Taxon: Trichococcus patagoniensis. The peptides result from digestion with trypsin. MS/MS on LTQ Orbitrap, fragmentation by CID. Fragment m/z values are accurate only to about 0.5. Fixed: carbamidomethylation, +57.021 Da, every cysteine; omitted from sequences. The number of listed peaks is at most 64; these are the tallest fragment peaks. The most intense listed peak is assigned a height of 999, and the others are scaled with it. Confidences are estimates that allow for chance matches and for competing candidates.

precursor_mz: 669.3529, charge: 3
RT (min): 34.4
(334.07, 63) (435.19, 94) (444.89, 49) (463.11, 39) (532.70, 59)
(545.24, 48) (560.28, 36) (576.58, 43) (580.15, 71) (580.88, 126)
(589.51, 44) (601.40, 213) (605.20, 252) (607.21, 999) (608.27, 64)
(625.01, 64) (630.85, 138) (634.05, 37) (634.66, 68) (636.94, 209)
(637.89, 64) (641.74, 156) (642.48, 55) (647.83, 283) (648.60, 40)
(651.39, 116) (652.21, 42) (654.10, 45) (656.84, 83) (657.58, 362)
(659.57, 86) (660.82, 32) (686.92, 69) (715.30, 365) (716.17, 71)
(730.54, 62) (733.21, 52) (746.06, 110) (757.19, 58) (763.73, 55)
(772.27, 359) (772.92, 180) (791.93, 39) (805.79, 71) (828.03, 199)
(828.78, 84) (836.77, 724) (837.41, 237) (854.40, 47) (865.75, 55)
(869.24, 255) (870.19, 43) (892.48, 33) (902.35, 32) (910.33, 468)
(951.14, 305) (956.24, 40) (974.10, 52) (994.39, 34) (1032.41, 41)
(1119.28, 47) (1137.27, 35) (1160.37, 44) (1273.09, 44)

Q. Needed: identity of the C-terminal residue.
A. K = lysine.

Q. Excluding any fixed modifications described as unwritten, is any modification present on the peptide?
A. Yes, the following: oxidation on M3.

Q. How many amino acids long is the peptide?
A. 19 residues long.

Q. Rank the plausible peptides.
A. DAM(+15.99)ENGVLAGYPLVDVKAK [very strong, 99%]

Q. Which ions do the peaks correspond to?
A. 607.21 = y17+++, 836.77 = y16++, 910.33 = y17++, 715.30 = y14++ or b7-H2O, 772.27 = y7 or y15++, 869.24 = y8, 601.40 = y17-H2O+++, 828.03 = y16-H2O++, 580.88 = y11++, 435.19 = a4 or y8++, 659.57 = y6, 686.92 = y13++, 334.07 = b3, 733.21 = b7, 545.24 = y10++, 870.19 = y8 isotope, 463.11 = b4, 634.05 = b6

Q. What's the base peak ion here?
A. m/z: 607.21 | Ion: y17+++ | Description: the last 17 residues (MENGVLAGYPLVDVKAK), charge 3+